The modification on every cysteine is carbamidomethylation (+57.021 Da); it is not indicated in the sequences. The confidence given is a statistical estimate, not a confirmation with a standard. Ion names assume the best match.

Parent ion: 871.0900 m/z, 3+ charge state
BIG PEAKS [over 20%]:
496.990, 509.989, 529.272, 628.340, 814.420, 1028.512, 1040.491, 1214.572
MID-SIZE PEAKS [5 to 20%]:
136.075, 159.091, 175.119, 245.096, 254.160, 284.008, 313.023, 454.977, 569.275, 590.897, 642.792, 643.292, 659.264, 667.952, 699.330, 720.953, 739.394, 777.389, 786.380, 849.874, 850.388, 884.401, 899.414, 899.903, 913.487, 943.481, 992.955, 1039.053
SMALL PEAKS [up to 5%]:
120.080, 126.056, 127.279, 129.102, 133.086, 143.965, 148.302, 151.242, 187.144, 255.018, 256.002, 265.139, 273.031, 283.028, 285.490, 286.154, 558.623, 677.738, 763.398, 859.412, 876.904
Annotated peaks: {"175.119": "y1", "529.272": "y4", "265.139": "y4 2+", "628.340": "y5", "814.420": "y6", "913.487": "y7", "1028.512": "y8", "1214.572": "y10", "786.380": "y13 2+", "254.160": "b2", "739.394": "b6", "1040.491": "b8", "569.275": "b9 2+", "642.792": "b10 2+", "699.330": "b11 2+", "849.874": "b14 2+", "899.414": "b15 2+", "245.096": "int(PM[+15.9949])", "286.154": "int(VW)", "659.264": "int(PM[+15.9949]LGED)", "136.075": "immonium Y", "159.091": "immonium W", "643.292": "b10 2+ iso1"}
Leading candidate: RPPPYQWDPM[+15.9949]LGEDVWVPQER, fairly high
Chemical formula: C119H171N31O34S | Monoisotopic mass: 2610.2325 Da | Precursor mass error: +6.0 ppm | Explained intensity: 66% | Protein's organism: Homo sapiens | Precursor neutral mass: 2610.248 Da

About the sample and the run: The origin of the sample is Homo sapiens. Digested with trypsin. MS/MS fragmentation: HCD.